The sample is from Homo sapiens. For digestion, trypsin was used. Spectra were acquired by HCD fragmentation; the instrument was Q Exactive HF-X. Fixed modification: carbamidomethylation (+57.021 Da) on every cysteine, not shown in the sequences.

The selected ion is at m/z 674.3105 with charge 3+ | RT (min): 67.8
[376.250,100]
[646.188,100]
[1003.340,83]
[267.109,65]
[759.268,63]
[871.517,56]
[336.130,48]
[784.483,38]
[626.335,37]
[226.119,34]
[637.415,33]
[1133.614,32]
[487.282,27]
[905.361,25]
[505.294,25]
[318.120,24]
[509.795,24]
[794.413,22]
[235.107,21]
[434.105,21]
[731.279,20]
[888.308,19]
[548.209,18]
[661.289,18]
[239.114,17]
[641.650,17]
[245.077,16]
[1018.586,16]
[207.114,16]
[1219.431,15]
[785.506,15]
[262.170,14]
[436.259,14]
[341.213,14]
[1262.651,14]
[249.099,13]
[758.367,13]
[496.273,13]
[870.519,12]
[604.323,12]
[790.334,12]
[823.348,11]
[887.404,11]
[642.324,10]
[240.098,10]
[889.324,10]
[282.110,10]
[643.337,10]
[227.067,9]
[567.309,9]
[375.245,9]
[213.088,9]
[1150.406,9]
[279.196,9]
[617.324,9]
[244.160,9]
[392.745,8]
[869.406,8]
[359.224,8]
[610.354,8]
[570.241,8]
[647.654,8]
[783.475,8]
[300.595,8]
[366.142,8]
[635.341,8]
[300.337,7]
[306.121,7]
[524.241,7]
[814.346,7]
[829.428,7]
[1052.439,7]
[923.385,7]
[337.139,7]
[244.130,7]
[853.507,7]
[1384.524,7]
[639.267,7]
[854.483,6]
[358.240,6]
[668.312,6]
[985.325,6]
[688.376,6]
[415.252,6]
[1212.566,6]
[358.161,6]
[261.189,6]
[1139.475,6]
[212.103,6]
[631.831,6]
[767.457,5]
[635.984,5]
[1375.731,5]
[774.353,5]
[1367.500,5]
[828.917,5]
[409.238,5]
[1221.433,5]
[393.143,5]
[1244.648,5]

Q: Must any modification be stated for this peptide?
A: Yep: phosphorylation on S3, a SILAC label on K12 and a SILAC label on K16.

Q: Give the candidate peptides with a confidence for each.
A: HES[+79.9663]PDIEDFSFK[+4.0251]EPQK[+4.0251]
Conf.: secure, 99%

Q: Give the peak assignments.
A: 376.250 = y3; 646.188 = b5; 1003.340 = b8; 267.109 = b2; 759.268 = b6; 871.517 = y7; 336.130 = b3-H3PO4; 784.483 = y6; 226.119 = PQ internal; 637.415 = y5; 1133.614 = y9; 487.282 = y4-H2O; 905.361 = b8-H3PO4; 505.294 = y4; 509.795 = y8++; 794.413 = y13++; 235.107 = FS internal; 434.105 = b3; 731.279 = a6; 888.308 = b7; 548.209 = b5-H3PO4; 661.289 = b6-H3PO4; 239.114 = a2; 641.650 = precursor-H3PO4+++; 245.077 = ED internal; 1018.586 = y8; 207.114 = FS-CO internal; 1219.431 = b10-H2O; 262.170 = y2-NH3; 436.259 = y7++; 1262.651 = y10; 249.099 = b2-H2O; 496.273 = SFK[+4.0251]E internal; 790.334 = b7-H3PO4; 823.348 = b13++; 227.067 = ED-H2O internal; 567.309 = y9++; 213.088 = PD internal; 1150.406 = b9; 279.196 = y2; 392.745 = y6++; 869.406 = y14-NH3++; 359.224 = y3-NH3; 570.241 = b10-H3PO4++; 814.346 = b13-H2O++; 1052.439 = b9-H3PO4; 853.507 = y7-H2O; 1384.524 = b11; 854.483 = y7-NH3; 358.240 = y3-H2O; 668.312 = precursor-H2O+++; 985.325 = b8-H2O; 688.376 = y11++; 358.161 = DIE internal; 261.189 = y2-H2O; 1139.475 = b10-H3PO4; 631.831 = y10++; 767.457 = y6-NH3; 1375.731 = y11; 774.353 = b13-H3PO4++; 828.917 = y14-H3PO4++; 409.238 = FK[+4.0251]E internal; 1244.648 = y10-H2O

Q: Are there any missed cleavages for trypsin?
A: No missed cleavages.